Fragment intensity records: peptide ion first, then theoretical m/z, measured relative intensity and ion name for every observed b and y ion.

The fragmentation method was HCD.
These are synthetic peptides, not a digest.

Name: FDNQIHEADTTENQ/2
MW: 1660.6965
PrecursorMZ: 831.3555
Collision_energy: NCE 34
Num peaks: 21
147.076 100 y1+
261.119 100 y2+
263.103 46 b2+
377.146 22 b3+
390.162 5 y3+
478.217 4 b8++
491.210 6 y4+
505.204 68 b4+
535.731 14 b9++
586.254 7 b10++
592.257 4 y5+
618.288 36 b5+
755.347 68 b6+
884.390 85 b7+
955.427 49 b8+
1044.423 4 y9+
1070.454 62 b9+
1171.501 28 b10+
1272.549 10 b11+
1401.592 18 b12+
1515.635 10 b13+

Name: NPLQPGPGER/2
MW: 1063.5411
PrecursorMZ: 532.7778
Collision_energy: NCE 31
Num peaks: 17
175.119 2 y1+
212.103 10 b2+
258.132 1 y5++
306.659 4 y6++
325.187 20 b3+
361.183 1 y3+
370.688 1 y7++
427.230 1 y8++
453.246 11 b4+
458.236 2 y4+
475.756 8 y9++
515.257 5 y5+
550.298 1 b5+
612.310 100 y6+
740.369 23 y7+
853.453 8 y8+
950.505 1 y9+

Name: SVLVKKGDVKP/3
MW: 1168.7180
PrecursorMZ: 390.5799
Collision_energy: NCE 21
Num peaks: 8
116.071 16 y1+
187.108 22 b2+
300.192 4 b3+
343.234 5 y3+
386.240 7 y7++
435.774 10 y8++
492.316 100 y9++
527.835 10 b10++

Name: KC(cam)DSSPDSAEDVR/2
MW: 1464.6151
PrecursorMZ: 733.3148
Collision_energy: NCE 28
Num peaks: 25
175.119 7 y1+
274.187 100 y2+
289.133 12 b2+
389.214 5 y3+
404.160 13 b3+
444.707 1 y8++
491.192 4 b4+
518.257 2 y4+
578.224 15 b5+
589.294 2 y5+
596.725 1 b11++
669.267 12 y12++
675.277 1 b6+
676.326 19 y6+
790.304 12 b7+
877.336 1 b8+
888.406 38 y8+
948.373 1 b9+
975.438 11 y9+
1062.470 18 y10+
1077.415 2 b10+
1177.497 19 y11+
1192.442 38 b11+
1291.511 1 b12+
1337.527 17 y12+

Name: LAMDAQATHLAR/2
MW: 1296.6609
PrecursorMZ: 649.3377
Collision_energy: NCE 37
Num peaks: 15
175.119 75 y1+
185.128 80 b2+
246.156 74 y2+
359.240 23 y3+
431.196 14 b4+
434.243 24 y8++
491.757 13 y9++
496.299 45 y4+
597.347 51 y5+
668.384 96 y6+
796.442 67 y7+
867.480 75 y8+
982.506 100 y9+
1113.547 60 y10+
1184.584 31 y11+

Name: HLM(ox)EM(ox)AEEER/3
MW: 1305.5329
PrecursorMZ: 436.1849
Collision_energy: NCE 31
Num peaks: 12
175.119 74 y1+
251.150 27 b2+
264.118 7 b4++
304.162 66 y2+
337.635 36 b5++
398.186 8 b3+
433.204 100 y3+
527.228 75 b4+
562.247 67 y4+
633.284 76 y5+
674.264 25 b5+
745.301 8 b6+

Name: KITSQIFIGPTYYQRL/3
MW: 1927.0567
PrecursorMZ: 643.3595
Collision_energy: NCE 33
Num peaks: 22
132.102 24 y1+
242.186 6 b2+
279.666 4 b5++
288.203 14 y2+
336.208 7 b6++
343.234 4 b3+
371.698 5 y5++
409.742 8 b7++
416.262 30 y3+
470.748 56 y7++
499.259 8 y8++
558.325 52 b5+
579.325 85 y4+
671.409 100 b6+
742.388 70 y5+
818.477 68 b7+
843.436 50 y6+
931.561 17 b8+
940.489 56 y7+
988.583 13 b9+
997.510 92 y8+
1110.594 19 y9+

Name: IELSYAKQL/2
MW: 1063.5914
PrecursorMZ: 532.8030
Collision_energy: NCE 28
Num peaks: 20
132.102 5 y1+
243.134 100 b2+
260.160 6 y2+
311.682 1 y5++
355.198 1 y6++
356.218 8 b3+
388.255 15 y3+
403.226 1 b7++
411.740 3 y7++
443.250 3 b4+
459.293 13 y4+
467.256 2 b8++
606.313 1 b5+
622.356 15 y5+
677.350 2 b6+
709.388 33 y6+
805.445 10 b7+
822.472 50 y7+
933.504 8 b8+
951.515 16 y8+